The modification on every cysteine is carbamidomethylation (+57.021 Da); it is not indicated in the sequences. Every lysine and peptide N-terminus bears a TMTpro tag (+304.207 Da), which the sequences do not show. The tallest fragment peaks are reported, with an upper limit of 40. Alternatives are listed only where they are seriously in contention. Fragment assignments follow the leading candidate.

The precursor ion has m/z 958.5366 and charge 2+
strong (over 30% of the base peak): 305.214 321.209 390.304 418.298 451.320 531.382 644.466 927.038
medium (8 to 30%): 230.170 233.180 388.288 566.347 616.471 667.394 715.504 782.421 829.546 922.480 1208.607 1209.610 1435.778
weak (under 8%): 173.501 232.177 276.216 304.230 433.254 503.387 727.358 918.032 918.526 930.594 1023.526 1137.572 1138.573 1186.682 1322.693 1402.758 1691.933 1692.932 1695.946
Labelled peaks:
451.320  y1 +K
566.347  y2 +D
667.394  y3 +T
782.421  y4 +D
418.298  b1 +I
531.382  b2 +L
644.466  b3 +I
715.504  b4 +A
829.546  b5 +N
930.594  b6 +T
922.480  y6-64
1023.526  y7-64
1137.572  y8-64
1208.607  y9-64
390.304  a1
503.387  a2
616.471  a3
305.214  cleaved tag
1138.573  y8-64 isotope
1209.610  y9-64 isotope
Assignment: ILIANTGM[Oxidation]DTDK
Posterior probability: 99%
PTMs: oxidation on M8
Monoisotopic mass: 1915.0582 Da
Error: +0.3 ppm
Share of listed intensity explained: 70%
Bond coverage: 10 of 11
Protein: T-complex protein 1 subunit beta (Cct2, Q5XIM9)
Organism: Rattus norvegicus

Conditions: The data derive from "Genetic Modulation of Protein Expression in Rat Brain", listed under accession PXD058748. Sample source (organism): Rattus norvegicus. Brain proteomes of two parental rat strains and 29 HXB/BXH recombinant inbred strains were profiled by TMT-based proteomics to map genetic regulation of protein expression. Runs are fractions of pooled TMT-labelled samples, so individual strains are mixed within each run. The sample: material: whole brain. The protease used was trypsin. Mass spectrometer: Orbitrap Fusion. Fragmentation method: HCD.